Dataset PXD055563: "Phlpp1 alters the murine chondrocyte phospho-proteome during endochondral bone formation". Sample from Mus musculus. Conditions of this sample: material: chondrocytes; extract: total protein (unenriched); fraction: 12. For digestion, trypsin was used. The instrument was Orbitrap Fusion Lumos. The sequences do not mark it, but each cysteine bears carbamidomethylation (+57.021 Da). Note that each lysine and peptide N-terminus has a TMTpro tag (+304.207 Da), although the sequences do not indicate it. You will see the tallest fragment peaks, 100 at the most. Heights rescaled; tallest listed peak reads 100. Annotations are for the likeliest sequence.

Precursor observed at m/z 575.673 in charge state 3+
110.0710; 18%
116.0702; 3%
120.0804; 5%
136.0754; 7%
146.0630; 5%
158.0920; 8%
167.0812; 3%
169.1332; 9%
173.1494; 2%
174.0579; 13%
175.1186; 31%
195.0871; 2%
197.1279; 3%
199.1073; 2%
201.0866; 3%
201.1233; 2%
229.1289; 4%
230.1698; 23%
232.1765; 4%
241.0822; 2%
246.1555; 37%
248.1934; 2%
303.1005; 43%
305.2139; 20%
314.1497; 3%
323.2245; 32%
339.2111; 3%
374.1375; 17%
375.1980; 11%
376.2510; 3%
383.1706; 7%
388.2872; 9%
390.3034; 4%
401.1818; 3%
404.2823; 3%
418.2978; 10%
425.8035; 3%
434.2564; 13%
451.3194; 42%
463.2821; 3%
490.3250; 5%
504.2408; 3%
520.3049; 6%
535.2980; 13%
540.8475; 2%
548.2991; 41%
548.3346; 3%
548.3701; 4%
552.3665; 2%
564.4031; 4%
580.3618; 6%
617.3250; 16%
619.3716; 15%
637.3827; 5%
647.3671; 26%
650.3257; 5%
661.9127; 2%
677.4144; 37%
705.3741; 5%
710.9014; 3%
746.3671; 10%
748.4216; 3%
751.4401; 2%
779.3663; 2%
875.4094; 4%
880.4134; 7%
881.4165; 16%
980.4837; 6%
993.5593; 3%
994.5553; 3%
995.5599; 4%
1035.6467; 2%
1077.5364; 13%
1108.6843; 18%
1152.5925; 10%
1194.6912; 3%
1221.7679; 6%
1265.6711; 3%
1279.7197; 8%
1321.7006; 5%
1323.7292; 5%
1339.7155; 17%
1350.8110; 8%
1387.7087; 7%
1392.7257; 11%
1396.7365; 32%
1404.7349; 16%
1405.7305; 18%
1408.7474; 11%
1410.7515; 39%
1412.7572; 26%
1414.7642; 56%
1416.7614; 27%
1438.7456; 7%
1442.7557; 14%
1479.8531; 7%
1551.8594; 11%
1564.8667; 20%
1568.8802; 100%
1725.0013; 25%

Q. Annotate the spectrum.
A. y(1) 175.1186 | y(2) 246.1555 | y(3) 375.1980 | y(4) 504.2408 | y(5) 617.3250 | y(6) 746.3671 | y(7) 875.4094 | b(1) 418.2978 | b(2)(2+) 425.8035 | b(3)(2+) 490.3250 | b(4) 1108.6843 | b(5) 1221.7679 | b(6) 1350.8110 | b(7) 1479.8531 | y(1)-NH3 158.0920 | y(2)-NH3 229.1289 | a(1) 390.3034 | precursor 1725.0013 | tag ion 305.2139

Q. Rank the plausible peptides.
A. LKEELEEAR
Est. probability: 99%